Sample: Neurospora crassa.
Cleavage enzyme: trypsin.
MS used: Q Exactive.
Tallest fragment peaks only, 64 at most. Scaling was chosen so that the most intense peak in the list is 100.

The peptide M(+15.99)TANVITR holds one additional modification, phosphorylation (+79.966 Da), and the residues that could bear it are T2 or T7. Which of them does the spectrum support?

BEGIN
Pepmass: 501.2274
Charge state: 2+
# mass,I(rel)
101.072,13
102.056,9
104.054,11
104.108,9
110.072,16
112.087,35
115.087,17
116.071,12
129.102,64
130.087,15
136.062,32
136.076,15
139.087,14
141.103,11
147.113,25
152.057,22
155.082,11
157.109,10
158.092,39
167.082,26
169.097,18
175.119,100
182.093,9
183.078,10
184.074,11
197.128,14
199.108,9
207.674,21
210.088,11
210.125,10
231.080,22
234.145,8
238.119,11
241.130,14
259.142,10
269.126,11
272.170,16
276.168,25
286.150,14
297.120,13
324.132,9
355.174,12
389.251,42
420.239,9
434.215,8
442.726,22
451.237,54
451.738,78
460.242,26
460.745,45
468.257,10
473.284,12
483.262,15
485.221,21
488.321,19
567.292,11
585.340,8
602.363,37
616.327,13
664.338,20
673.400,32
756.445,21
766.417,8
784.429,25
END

Result: site T2, M(+15.99)T(+79.97)ANVITR. Fits T2, not T7: y3 at 389.251, y5 at 602.363 and y6 at 673.400.

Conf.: very high, 99%
What each peak is:
175.12 → y1
389.25 → y3
158.09 → y1-NH3
602.36 → y5
112.09 → Imm-R-NH3
673.40 → y6
276.17 → y2
231.08 → b2-H3PO4
488.32 → y4
104.05 → Imm-M
259.14 → y2-NH3
157.11 → y1-H2O
585.34 → y5-NH3